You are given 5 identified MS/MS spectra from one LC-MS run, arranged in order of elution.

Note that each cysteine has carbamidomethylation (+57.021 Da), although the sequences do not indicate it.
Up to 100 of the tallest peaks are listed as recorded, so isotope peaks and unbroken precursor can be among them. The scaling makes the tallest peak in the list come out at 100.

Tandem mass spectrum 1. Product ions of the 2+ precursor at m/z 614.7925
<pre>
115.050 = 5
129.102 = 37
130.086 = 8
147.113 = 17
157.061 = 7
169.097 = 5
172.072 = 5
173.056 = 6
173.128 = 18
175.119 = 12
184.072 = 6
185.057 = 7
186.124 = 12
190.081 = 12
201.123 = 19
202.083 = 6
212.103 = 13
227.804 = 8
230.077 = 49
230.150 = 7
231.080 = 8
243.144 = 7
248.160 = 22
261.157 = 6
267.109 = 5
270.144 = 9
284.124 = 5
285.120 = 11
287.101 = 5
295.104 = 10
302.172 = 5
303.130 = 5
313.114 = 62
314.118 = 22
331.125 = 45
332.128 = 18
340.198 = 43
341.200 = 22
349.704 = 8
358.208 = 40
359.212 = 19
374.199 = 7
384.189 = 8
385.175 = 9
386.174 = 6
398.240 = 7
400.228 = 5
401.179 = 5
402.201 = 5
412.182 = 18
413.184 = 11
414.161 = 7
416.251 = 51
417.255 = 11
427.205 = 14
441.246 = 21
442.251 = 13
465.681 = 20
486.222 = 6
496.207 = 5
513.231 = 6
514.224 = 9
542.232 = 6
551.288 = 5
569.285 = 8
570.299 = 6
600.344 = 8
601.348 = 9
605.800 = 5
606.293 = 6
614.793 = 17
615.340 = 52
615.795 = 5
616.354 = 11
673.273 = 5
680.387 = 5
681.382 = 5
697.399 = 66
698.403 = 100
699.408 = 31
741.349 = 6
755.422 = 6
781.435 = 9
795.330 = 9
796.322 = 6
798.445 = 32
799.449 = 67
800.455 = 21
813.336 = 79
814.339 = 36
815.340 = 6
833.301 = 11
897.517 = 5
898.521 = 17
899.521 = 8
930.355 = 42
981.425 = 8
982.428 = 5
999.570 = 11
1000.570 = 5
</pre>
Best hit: EDREPADPATK
ID confidence: 99%
Calculated mass: 1227.5731 Da
Bond coverage: 4 of 10
Order taken from the database: E1-R3, E4-D7, P8-A9
Peaks accounted for: 129.102 y1-H2O | 130.086 y1-NH3 | 147.113 y1 | 230.150 y2-H2O | 248.160 y2 | 302.172 y3-NH3 | 398.240 y4-H2O | 401.179 b3 | 416.251 y4 | 417.255 y4 M+1 | 614.793 prec++ | 795.330 b7-H2O | 796.322 b7-NH3 | 813.336 b7 | 814.339 b7 M+1 | 815.340 b7 M+2 | 981.425 b9 | 982.428 b9 M+1
Looks chimeric with: DGQPCMDHDR (2+), giving 173.056 b2 | 175.119 y1 | 427.205 y3 | 542.232 y4 | 673.273 y5 | 833.301 y6 | 930.355 y7

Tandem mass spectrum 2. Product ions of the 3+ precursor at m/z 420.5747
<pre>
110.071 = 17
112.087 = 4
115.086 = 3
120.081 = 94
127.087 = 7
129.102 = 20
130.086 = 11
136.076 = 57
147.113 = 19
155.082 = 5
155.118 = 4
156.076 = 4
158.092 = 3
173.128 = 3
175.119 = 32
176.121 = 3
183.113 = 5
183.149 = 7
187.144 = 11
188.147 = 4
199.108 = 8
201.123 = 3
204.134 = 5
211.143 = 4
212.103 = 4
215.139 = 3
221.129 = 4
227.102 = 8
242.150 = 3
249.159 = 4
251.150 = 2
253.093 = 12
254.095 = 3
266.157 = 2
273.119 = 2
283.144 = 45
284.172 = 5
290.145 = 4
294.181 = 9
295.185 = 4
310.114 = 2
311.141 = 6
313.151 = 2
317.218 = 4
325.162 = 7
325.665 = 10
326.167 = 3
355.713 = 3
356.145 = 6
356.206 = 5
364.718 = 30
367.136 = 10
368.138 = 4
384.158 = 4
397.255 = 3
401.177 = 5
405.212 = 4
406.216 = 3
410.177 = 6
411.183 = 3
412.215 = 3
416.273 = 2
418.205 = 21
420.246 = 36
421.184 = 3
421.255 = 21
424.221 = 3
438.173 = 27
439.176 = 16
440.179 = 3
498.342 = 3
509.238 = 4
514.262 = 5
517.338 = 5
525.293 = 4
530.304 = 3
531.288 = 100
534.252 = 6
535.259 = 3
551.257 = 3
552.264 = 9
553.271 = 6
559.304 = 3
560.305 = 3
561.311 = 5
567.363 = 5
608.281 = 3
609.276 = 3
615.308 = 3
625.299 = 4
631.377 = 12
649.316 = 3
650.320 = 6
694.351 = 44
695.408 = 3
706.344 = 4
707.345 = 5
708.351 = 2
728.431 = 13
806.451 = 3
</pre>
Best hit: LPPEQGAGLLHK
ID confidence: 90%
Calculated mass: 1258.7034 Da
Bond coverage: 5 of 11
Order taken from the database: L1-P2, P3-A7, G8-L9
Peaks accounted for: 110.071 imm. H | 129.102 y1-H2O | 130.086 y1-NH3 | 147.113 y1 | 183.149 a2 | 211.143 b2 | 284.172 y2 | 397.255 y3 | 525.293 y10++ | 567.363 y5 | 806.451 y8-NH3
Looks chimeric with: DHGGALGPEEFK (3+), giving 253.093 b2 | 294.181 y2 | 310.114 b3 | 367.136 b4 | 438.173 b5 | 551.257 b6 | 552.264 y4 | 608.281 b7 | 649.316 y5 | 706.344 y6

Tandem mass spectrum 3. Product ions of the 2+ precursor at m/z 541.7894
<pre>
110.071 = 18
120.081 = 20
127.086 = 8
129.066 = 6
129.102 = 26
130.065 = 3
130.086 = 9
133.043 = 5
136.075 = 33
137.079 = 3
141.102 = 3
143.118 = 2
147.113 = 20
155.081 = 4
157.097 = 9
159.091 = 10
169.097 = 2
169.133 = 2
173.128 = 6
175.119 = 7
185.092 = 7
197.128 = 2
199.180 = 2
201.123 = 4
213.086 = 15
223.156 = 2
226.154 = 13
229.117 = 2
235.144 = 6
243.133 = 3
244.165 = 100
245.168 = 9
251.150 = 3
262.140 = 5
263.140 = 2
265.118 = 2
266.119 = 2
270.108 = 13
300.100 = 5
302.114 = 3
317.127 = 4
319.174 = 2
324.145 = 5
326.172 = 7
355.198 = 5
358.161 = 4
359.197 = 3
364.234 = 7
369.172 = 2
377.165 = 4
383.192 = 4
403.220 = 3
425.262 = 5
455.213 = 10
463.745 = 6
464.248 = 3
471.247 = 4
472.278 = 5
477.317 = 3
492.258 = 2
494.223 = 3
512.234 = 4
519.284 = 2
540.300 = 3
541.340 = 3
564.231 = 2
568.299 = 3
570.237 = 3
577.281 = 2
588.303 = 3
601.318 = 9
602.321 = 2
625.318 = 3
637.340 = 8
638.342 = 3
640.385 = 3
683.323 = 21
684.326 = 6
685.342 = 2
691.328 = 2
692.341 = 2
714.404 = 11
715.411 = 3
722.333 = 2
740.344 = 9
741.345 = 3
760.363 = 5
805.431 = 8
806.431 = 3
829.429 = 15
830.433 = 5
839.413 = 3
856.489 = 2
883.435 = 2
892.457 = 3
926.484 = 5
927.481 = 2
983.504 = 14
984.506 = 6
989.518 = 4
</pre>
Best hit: VGPDLELDPK
ID confidence: 99%
Calculated mass: 1081.5655 Da
Bond coverage: 8 of 9
Order taken from the database: L7-D8
Peaks accounted for: 129.102 a2 | 130.086 y1-NH3 | 147.113 y1 | 157.097 b2 | 226.154 a3 | 244.165 y2 | 245.168 y2 M+1 | 270.108 int GPD | 326.172 int PDL | 358.161 int DLE | 369.172 b4 | 383.192 int GPDL | 455.213 int PDLE | 463.745 y8++ | 464.248 y8++ M+1 | 471.247 int DLEL | 472.278 y4 | 492.258 y9++ | 568.299 int PDLEL | 601.318 y5 | 602.321 y5 M+1 | 683.323 int PDLELD | 684.326 int PDLELD M+1 | 714.404 y6 | 715.411 y6 M+1 | 829.429 y7 | 830.433 y7 M+1 | 839.413 b8 | 926.484 y8 | 927.481 y8 M+1 | 983.504 y9 | 984.506 y9 M+1
Looks chimeric with: VYWDAPSPAPDHIR (3+), giving 175.119 y1 | 263.140 b2 | 425.262 y3 | 637.340 y5 | 805.431 y7 | 892.457 y8 | 989.518 y9

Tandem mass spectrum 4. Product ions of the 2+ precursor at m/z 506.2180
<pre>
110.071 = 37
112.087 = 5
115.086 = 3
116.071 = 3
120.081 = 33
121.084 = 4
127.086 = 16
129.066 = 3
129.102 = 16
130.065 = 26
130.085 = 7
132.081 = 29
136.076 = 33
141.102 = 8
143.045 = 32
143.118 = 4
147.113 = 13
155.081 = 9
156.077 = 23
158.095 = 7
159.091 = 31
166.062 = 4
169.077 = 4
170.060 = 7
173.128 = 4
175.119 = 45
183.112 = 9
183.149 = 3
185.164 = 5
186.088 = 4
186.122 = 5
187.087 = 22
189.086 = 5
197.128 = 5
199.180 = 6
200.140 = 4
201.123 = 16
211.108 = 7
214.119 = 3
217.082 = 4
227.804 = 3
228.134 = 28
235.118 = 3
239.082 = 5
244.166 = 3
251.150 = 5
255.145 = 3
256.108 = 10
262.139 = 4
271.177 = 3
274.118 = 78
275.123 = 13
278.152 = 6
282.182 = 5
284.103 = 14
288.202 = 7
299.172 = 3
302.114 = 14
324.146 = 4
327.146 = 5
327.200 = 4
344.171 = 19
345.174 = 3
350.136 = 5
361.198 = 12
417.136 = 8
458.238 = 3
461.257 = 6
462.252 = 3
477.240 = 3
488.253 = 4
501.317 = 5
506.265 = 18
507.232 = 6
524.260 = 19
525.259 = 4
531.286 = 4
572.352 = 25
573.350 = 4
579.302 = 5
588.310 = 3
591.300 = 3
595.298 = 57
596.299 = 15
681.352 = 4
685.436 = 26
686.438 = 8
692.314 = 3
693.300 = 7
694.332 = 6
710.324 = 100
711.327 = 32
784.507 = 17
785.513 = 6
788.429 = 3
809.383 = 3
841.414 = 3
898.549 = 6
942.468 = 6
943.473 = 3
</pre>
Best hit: DWDAYWR
ID confidence: 99%
Calculated mass: 1010.4246 Da
Bond coverage: 5 of 6
Order taken from the database: D1-W2
Peaks accounted for: 112.087 imm. R-NH3 | 136.076 imm. Y | 159.091 imm. W | 175.119 y1 | 274.118 a2 | 275.123 a2 M+1 | 284.103 b2-H2O | 302.114 b2 | 344.171 y2-NH3 | 345.174 y2-NH3 M+1 | 350.136 int DAY | 361.198 y2 | 417.136 b3 | 524.260 y3 | 525.259 y3 M+1 | 595.298 y4 | 596.299 y4 M+1 | 692.314 y5-H2O | 693.300 y5-NH3 | 710.324 y5 | 711.327 y5 M+1
Looks chimeric with: LNVLANVIR (2+), giving 228.134 b2 | 288.202 y2 | 327.200 b3 | 501.317 y4 | 572.352 y5 | 685.436 y6 | 784.507 y7 | 898.549 y8

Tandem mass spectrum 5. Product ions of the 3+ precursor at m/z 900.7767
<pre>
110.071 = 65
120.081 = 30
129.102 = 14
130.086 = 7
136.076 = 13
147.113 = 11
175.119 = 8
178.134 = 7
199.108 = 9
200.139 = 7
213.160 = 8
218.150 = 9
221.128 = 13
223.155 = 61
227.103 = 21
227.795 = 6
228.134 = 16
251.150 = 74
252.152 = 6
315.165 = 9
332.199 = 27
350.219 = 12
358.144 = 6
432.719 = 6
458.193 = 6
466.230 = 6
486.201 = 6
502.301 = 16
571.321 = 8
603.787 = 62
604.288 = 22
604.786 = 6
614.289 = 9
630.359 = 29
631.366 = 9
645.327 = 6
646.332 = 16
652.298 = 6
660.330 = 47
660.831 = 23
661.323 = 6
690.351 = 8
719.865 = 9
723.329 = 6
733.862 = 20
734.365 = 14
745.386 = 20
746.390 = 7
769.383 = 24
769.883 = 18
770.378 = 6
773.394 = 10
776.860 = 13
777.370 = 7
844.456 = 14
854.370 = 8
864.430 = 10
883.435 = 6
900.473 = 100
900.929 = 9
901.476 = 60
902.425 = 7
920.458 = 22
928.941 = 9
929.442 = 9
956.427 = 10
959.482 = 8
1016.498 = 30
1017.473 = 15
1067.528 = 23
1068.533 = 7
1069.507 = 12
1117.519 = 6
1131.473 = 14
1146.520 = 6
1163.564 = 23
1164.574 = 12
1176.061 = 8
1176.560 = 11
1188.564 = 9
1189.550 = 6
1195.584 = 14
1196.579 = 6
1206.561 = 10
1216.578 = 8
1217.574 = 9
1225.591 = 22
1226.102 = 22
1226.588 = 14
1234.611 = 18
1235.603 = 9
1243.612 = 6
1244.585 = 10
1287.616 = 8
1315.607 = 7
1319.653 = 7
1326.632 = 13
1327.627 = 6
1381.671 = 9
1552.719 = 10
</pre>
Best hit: HLVGGERDPMNLFAFGDVDGAGINAK
ID confidence: 99%
Calculated mass: 2699.3126 Da
Bond coverage: 15 of 25
Order taken from the database: H1-L2, G4-D8, P9-N11, G20-A21, G22-N24
Peaks accounted for: 110.071 imm. H | 120.081 imm. F | 129.102 y1-H2O | 130.086 y1-NH3 | 147.113 y1 | 200.139 y2-H2O | 213.160 int LV | 218.150 y2 | 223.155 a2 | 228.134 int NL | 251.150 b2 | 252.152 b2 M+1 | 315.165 y3-NH3 | 332.199 int LFA | 350.219 b3 | 432.719 b8++ | 502.301 y5 | 603.787 b11++ | 604.288 b11++ M+1 | 604.786 b11++ M+2 | 630.359 y7 | 631.366 y7 M+1 | 660.330 b12++ | 660.831 b12++ M+1 | 733.862 b13++ | 734.365 b13++ M+1 | 745.386 y8 | 746.390 y8 M+1 | 769.383 b14++ | 769.883 b14++ M+1 | 770.378 b14++ M+2 | 844.456 y9 | 864.430 b8 | 928.941 b17++ | 929.442 b17++ M+1 | 959.482 y10 | 1016.498 y11 | 1163.564 y12 | 1164.574 y12 M+1 | 1176.061 y23++ | 1176.560 y23++ M+1 | 1188.564 b11-H2O | 1189.550 b11-NH3 | 1206.561 b11 | 1216.578 y13-H2O | 1217.574 y13-NH3 | 1225.591 y24++ | 1226.102 y24++ M+1 | 1234.611 y13 | 1319.653 b12 | 1381.671 y14

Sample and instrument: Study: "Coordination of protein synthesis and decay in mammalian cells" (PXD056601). The sample comes from Mus musculus. FASP digestion (TCEP reduction, iodoacetamide alkylation, trypsin/LysC), C18 StageTip desalting; nanoLC on 50 cm C18 column, 150 min gradient, Orbitrap Exploris 480, data-dependent HCD acquisition, label-free quantification. Protein digestion was performed with trypsin. Note that the data were acquired on Orbitrap Exploris 480 with HCD fragmentation.